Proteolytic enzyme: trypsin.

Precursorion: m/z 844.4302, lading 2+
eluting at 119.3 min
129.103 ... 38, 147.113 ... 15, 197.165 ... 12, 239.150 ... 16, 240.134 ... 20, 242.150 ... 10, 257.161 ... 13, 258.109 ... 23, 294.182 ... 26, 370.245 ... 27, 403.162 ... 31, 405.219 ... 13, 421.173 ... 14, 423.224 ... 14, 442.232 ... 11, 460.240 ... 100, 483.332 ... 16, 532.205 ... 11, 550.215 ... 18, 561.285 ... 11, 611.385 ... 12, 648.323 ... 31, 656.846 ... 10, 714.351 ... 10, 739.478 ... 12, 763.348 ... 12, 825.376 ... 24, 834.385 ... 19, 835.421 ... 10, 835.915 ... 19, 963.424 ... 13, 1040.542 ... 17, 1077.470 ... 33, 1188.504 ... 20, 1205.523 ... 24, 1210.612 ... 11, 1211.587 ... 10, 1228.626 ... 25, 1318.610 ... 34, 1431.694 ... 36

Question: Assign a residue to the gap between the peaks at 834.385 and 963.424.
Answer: A residue mass of 129.043, that of glutamate (E), matches the observed gap of 129.039.

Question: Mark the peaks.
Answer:
129.103 y(1)-H2O
147.113 y(1)
239.150 b(2)-H2O
240.134 b(2)-NH3
242.150 internal QI
257.161 b(2)
370.245 b(3)
442.232 y(4)-H2O
460.240 y(4)
483.332 b(4)
561.285 y(5)
611.385 b(5)
648.323 y(6)
763.348 y(7)
834.385 y(8)
835.421 precursor-H2O++
835.915 precursor-NH3++
963.424 y(9)
1040.542 b(9)
1077.470 y(10)
1188.504 y(11)-NH3
1205.523 y(11)
1210.612 b(11)-H2O
1211.587 b(11)-NH3
1228.626 b(11)
1318.610 y(12)
1431.694 y(13)

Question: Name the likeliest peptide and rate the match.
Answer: {"KQILQNEADSTPSEK": "99%"}

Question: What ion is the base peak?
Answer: The peak at m/z 460.240 is assigned to y(4), which represents the last 4 residues (PSEK), charge 1+.

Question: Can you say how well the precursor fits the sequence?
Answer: The expected m/z is 844.4285, making the error +2.0 ppm.